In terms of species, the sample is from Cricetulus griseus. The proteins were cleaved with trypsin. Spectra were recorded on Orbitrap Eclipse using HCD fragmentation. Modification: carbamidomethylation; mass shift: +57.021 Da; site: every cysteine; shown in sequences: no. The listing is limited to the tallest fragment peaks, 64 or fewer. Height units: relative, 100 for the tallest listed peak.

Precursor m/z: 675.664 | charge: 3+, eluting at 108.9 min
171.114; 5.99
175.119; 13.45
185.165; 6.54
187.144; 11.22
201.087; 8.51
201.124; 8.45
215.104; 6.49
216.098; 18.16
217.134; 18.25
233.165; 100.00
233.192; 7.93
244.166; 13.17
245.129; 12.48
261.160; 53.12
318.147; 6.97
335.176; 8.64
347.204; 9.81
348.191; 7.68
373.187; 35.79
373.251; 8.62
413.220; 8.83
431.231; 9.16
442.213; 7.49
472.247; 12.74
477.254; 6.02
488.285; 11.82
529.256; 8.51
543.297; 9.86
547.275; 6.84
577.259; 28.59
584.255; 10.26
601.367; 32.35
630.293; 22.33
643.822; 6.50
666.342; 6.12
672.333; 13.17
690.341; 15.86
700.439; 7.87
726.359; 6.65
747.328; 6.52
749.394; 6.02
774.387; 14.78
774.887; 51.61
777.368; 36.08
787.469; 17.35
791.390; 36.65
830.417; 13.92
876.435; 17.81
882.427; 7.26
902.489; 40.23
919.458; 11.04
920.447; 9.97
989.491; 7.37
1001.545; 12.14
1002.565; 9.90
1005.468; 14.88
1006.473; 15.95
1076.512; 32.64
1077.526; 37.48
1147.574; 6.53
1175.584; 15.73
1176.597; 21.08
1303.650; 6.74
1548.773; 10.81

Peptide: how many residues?
A total of 17 residues.

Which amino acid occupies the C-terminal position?
Arginine [R].

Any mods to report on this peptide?
Negative.

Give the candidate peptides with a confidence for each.
IFYPDLEEVQTLDDTAR (confidence 99%)

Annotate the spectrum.
  175.119 y1
  233.165 a2
  261.160 b2
  347.204 y3
  577.259 y5
  584.255 int PDLEE
  630.293 y11-NH3 2+
  672.333 y6-H2O
  690.341 y6
  749.394 b6
  791.390 y7
  919.458 y8
  1147.574 y10
Likely interfering peptide: FLSQPFQVAEVFTGHMGK, 3+, precursor 675.01. Ions: y3 335.176, b3 348.191, y5 529.256, y7 777.368, y8 876.435, y11 1175.584, y12 1303.650